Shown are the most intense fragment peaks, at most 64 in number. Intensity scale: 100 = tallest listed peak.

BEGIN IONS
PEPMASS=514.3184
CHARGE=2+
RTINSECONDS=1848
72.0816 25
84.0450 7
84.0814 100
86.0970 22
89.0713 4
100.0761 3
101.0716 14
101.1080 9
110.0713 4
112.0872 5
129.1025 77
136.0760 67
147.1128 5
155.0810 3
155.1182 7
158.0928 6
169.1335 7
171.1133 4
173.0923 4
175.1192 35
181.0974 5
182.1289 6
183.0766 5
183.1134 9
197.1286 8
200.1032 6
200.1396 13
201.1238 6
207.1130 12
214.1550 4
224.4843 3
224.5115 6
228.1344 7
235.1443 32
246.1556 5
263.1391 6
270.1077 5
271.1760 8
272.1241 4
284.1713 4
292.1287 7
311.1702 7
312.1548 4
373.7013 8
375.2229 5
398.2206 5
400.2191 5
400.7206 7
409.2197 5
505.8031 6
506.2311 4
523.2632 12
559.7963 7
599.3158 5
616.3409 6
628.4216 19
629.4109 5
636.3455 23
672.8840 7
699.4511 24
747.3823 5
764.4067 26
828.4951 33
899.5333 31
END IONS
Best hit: KAEAIGAVLR (confidence 0.99)
Modifications: none
Elemental formula: C45H82N14O13
Error: +3.6 ppm
Matched intensity: 44%
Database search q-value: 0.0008
Order not fixed by the main ion series: I5-L9
Ion assignments: {"72.08": "imm(V)", "84.05": "imm(E-H2O)", "84.08": "imm(K-NH3)", "86.10": "imm(L/I)", "101.11": "a1", "112.09": "imm(R-NH3)", "158.09": "y1-NH3", "175.12": "y1", "182.13": "b2-H2O", "183.11": "b2-NH3", "200.14": "b2", "228.13": "int GAV", "271.18": "y2-NH3", "272.12": "int AEA", "311.17": "b3-H2O", "312.15": "b3-NH3", "400.22": "b4", "505.80": "parent-NH3 2+", "699.45": "y7", "828.50": "y8", "899.53": "y9"}
Looks chimeric with: VYQINYAR/2 at m/z 513.77, with y2 246.16, b2 263.14, y3 409.22, y4 523.26, y5 636.35, y6 764.41

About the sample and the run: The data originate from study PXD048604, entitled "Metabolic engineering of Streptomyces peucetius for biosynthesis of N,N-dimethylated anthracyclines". Sampled organism(s): Streptomyces peucetius subsp. caesius. Proteins were proteolysed with trypsin. The instrument in this experiment was Q Exactive HF; ions were fragmented by HCD.